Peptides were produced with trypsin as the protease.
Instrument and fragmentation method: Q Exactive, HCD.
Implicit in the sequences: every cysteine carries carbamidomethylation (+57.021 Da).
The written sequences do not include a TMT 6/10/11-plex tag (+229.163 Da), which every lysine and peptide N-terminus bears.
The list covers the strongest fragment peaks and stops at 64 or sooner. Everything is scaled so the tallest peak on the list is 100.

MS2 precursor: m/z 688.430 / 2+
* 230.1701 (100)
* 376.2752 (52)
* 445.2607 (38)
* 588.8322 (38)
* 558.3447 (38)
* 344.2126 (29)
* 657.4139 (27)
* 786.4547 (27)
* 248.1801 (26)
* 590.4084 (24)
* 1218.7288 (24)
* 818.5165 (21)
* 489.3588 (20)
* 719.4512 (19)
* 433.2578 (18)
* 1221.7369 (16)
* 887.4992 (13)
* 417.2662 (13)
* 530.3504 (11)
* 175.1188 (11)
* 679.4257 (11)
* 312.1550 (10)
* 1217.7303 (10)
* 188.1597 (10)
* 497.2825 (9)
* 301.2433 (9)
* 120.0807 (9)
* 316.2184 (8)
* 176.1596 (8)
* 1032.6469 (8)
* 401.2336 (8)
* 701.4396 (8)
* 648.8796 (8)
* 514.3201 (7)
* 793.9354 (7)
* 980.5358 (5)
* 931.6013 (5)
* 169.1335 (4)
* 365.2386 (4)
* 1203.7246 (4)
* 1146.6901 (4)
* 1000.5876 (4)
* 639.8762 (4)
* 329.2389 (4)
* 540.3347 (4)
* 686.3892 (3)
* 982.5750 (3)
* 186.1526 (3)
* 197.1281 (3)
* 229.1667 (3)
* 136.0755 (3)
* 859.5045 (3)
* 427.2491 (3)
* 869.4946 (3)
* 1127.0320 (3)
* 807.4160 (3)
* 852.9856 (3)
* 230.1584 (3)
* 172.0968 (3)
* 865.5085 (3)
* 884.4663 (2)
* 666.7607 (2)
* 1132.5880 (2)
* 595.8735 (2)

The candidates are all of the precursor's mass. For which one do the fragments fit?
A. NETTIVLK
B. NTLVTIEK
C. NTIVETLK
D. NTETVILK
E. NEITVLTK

C; NTIVETLK.

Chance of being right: 0.99
Peak labels:
* 230.1701 = cleaved tag
* 316.2184 = a1
* 344.2126 = b1
* 376.2752 = y1
* 417.2662 = a2
* 427.2491 = b2-H2O
* 445.2607 = b2
* 489.3588 = y2
* 530.3504 = a3
* 540.3347 = b3-H2O
* 558.3447 = b3
* 590.4084 = y3
* 657.4139 = b4
* 679.4257 = precursor-H2O++
* 701.4396 = y4-H2O
* 719.4512 = y4
* 786.4547 = b5
* 818.5165 = y5
* 859.5045 = a6
* 869.4946 = b6-H2O
* 887.4992 = b6
* 931.6013 = y6
* 982.5750 = b7-H2O
* 1000.5876 = b7
* 1032.6469 = y7